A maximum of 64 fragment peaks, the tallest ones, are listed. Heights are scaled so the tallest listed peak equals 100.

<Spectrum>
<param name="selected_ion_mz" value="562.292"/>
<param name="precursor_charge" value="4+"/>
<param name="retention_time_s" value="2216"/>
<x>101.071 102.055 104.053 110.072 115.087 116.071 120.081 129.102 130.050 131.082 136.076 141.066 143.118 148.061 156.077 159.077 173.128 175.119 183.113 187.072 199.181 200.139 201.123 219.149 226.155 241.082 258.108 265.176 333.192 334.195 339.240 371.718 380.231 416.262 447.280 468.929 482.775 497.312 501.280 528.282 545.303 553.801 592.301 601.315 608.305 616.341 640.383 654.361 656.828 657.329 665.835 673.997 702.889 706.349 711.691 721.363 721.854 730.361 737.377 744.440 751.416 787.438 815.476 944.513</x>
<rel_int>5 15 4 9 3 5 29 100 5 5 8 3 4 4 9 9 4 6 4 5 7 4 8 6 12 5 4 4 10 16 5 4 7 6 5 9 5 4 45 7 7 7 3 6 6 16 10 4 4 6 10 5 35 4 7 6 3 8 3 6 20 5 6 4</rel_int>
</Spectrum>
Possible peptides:
  LLREQFEEEQEAKAELQR (near certain, 99%)
Molecular formula: C96H156N28O34
Monoisotopic mass: 2245.1339 Da
Share of listed intensity explained: 30%
Bond coverage: 13 of 17
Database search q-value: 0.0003
Assignments: 120.081: immonium F, 616.341: y5, 102.055: immonium E, 665.835: y11 2+, 640.383: b5, 730.361: y12 2+, 711.691: y17 3+, 199.181: a2, 528.282: y4-NH3, 545.303: y4, 744.440: y6, 175.119: y1, 416.262: y3, 815.476: y7, 601.315: y10 2+, 657.329: y11-NH3 2+, 787.438: b6, 673.997: y16 3+, 101.071: immonium Q, 656.828: y11-H2O 2+, 944.513: y8, 721.854: y12-NH3 2+, 592.301: y10-H2O 2+

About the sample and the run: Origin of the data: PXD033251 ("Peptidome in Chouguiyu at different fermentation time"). The sample was taken from Siniperca chuatsi. Sample details: material: fermented fish (Chouguiyu); treatment: spontaneous fermentation; time: 8 days fermentation; extract: peptide extract (0.01 M HCl, ethanol deproteinised). The peptides were analyzed without enzymatic digestion. Instrument: Q Exactive HF (fragmentation by HCD).